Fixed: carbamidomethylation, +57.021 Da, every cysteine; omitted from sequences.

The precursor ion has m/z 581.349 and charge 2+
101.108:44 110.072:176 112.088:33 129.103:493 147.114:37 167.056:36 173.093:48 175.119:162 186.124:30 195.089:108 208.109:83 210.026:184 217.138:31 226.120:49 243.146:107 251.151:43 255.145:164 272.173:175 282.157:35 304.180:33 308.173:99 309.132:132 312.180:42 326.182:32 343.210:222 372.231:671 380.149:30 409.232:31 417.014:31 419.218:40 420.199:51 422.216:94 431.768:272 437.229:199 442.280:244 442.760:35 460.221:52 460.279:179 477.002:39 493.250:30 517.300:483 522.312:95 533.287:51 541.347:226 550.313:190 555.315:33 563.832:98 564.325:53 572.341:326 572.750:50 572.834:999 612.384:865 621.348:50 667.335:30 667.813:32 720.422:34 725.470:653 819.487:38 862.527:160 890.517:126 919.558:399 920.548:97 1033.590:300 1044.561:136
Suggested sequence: KNGHLAVVAPR (confidence 0.99)
Mods: none | Elemental formula: C51H88N18O13 | Explained intensity: 75% | Source protein: Unconventional myosin-Ic (MYO1C, O00159) | Location: 1049-1059 | Organism: Homo sapiens | Precursor neutral mass: 1160.683 Da
Fragment assignments: 101.108 is a1; 110.072 is imm H; 112.088 is imm R-NH3; 175.119 is y1; 195.089 is internal-GH; 226.120 is b2-NH3; 243.146 is b2; 251.151 is internal-HL; 255.145 is y2-NH3; 272.173 is y2; 282.157 is b3-H2O; 308.173 is internal-GHL; 309.132 is internal-NGH; 326.182 is y3-NH3; 343.210 is y3; 409.232 is a4; 419.218 is b4-H2O; 420.199 is b4-NH3; 422.216 is internal-NGHL; 431.768 is y8 2+; 437.229 is b4; 442.280 is y4; 460.279 is y9 2+; 517.300 is y10 2+; 533.287 is b5-NH3; 541.347 is y5; 550.313 is b5; 572.341 is prec-H2O 2+; 572.834 is prec-NH3 2+; 612.384 is y6; 621.348 is b6; 720.422 is b7; 725.470 is y7; 819.487 is b8; 862.527 is y8; 890.517 is b9; 919.558 is y9; 1033.590 is y10

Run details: organism=Homo sapiens. Experimental condition: strain: HUVEC; material: endothelial cell lysate immunoprecipitate; treatment: VEGF; time: 30 min; extract: control IP (mouse IgG); method: nanoLC-MS/MS Q Exactive, label-free DDA. MS2 fragmentation method: HCD.